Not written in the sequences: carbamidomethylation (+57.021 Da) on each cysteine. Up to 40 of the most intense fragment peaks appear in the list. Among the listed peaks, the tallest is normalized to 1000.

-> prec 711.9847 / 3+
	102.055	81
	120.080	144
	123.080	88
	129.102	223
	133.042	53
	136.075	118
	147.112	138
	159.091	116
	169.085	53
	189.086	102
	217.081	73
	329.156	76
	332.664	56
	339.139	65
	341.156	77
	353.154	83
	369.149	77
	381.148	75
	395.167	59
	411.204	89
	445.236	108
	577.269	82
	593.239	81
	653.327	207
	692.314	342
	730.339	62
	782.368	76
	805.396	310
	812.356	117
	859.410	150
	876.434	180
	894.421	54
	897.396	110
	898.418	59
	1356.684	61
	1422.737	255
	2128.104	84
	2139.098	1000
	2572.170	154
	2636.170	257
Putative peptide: [-17.0265]-QAHLCVLASNCDEPM[+15.9949]YVK (highly likely)
Chemical formula: C90H140N24O30S3 | Monoisotopic mass: 2132.9329 Da | Mass error: -0.3 ppm | Backbone bonds with an ion: 8 of 17 | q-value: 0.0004 | Precursor neutral mass: 2132.932 Da | Stretches of unproven order: Q1-C5, S9-C11, P14-V17
Annotation:
- 102.055: immonium E
- 129.102: y1-H2O
- 133.042: immonium C(cam)
- 136.075: immonium Y
- 147.112: y1
- 593.239: b5
- 653.327: y5
- 692.314: b6
- 782.368: y6
- 805.396: b7
- 859.410: b8-NH3
- 876.434: b8
- 897.396: y7

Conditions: Species listed for the study: Homo sapiens and Mus musculus. The sample was digested using trypsin. The software merged each recognised isotope cluster into one peak at charge 1.